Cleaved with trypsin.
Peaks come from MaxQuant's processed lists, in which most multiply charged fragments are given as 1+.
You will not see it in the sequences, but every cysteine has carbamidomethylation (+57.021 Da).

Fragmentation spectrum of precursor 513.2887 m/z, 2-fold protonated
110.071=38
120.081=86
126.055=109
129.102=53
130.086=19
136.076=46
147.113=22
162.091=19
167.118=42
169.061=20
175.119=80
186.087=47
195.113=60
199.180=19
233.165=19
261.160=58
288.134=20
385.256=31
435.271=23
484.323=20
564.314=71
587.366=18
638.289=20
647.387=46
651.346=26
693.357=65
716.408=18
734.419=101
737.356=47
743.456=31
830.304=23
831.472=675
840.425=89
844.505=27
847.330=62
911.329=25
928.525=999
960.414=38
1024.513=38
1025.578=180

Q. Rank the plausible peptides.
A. PPPSYVPIR (90%)

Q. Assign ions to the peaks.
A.
Y immonium: 136.076
a2: 167.118
y1: 175.119
b2: 195.113
y3: 385.256
y4: 484.323
y5: 647.387
y6-H2O: 716.408
y6: 734.419
y7: 831.472
y8: 928.525
parent: 1025.578

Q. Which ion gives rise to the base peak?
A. At m/z 928.525 the ion is y8, which denotes the last 8 residues (PPSYVPIR), charge 1+.